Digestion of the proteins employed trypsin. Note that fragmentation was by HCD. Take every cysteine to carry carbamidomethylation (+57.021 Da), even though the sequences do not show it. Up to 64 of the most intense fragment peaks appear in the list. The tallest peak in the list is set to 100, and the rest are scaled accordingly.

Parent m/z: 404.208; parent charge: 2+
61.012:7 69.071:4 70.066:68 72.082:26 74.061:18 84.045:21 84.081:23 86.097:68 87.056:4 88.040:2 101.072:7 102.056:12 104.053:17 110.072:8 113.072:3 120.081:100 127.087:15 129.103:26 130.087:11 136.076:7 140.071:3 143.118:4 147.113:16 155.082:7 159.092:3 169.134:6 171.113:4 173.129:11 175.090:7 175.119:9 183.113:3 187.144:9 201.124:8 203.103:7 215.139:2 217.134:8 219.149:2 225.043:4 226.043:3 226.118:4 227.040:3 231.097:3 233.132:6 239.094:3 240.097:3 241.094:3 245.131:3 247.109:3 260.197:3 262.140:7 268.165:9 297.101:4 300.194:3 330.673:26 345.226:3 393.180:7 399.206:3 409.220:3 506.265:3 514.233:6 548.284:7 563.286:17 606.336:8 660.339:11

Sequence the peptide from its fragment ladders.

The precursor's neutral mass is 806.401 Da, given m/z 404.208 and charge 2+.

Series: y; read from: C-terminus; start: water plus a proton (19.018):
y1 147.113: +128.095 = K
y2 262.140: +115.027 = D
y3 393.180: +131.040 = M
y4 506.265: +113.085 = L/I
y5 563.286: +57.021 = G
y6 660.339: +97.053 = P
Step from the last y ion to MH+: 147.07 = F

Peptide: FPGLMDK | calculated mass: 806.400 Da. These steps cannot tell L from I.

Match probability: 0.99
Assigned peaks: immonium P = 70.07, immonium K-17 = 84.08, immonium L/I = 86.10, immonium D = 88.04, immonium M = 104.05, immonium F = 120.08, int(PG-28) = 127.09, y(1)-18 = 129.10, y(1)-17 = 130.09, int(GL-28) = 143.12, y(1) = 147.11, int(PG) = 155.08, int(GL) = 171.11, a(2) = 217.13, b(2) = 245.13, y(2) = 262.14, int(PGL) = 268.17, y(6)^2+ = 330.67, y(3) = 393.18, int(PGLM) = 399.21, y(4) = 506.27, int(PGLMD) = 514.23, y(5) = 563.29, y(6) = 660.34